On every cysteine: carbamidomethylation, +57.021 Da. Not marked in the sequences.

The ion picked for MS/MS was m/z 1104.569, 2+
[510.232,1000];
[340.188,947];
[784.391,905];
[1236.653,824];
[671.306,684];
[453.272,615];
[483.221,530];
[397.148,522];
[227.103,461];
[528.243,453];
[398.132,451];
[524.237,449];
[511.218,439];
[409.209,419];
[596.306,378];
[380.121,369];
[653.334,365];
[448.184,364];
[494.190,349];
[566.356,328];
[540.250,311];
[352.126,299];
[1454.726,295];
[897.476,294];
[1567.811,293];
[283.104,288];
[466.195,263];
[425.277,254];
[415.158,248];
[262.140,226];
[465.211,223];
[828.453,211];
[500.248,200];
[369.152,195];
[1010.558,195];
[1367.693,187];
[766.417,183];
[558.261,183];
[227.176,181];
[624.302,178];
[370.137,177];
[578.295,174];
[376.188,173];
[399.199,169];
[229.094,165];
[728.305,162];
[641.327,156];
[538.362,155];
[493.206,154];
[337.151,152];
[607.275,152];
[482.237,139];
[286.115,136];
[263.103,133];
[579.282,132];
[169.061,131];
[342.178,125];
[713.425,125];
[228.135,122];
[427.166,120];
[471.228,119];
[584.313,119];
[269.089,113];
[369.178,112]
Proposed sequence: EGNNLILSMPELILFDFDK
How sure: 99%
Not ruled out: none close
Molecular formula: C101H158N22O31S; Calculated mass: 2207.1184 Da; Matched intensity: 67%; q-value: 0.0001; From protein: OmpA family protein (ompF, D5RC11); Protein positions: 65-83
Fragment assignments: {"b5-H2O": 510.232, "internal PEL": 340.188, "y6": 784.391, "y10": 1236.653, "y5": 671.306, "internal PELI": 453.272, "b4-H2O": 397.148, "internal PE": 227.103, "b5": 528.243, "b4-NH3": 398.132, "y4": 524.237, "b5-NH3": 511.218, "y3": 409.209, "internal PELIL": 566.356, "y12": 1454.726, "y7": 897.476, "y13": 1567.811, "b3-H2O": 283.104, "b4": 415.158, "y2": 262.140, "a5": 500.248, "y8": 1010.558, "y11": 1367.693, "internal LI": 227.176, "b6-NH3": 624.302, "internal LFD": 376.188, "internal GNNL": 399.199, "internal NN": 229.094, "b6": 641.327, "internal GNN": 286.115, "internal FD": 263.103, "b2-H2O": 169.061, "internal NNL": 342.178, "internal PELILF": 713.425, "internal NL": 228.135, "internal MPEL": 471.228}

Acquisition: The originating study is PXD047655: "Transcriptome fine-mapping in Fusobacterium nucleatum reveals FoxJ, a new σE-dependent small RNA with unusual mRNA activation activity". Source organism: Fusobacterium nucleatum subsp. nucleatum ATCC 23726. The digest was prepared with trypsin. Spectra from Orbitrap Fusion, fragmentation method HCD.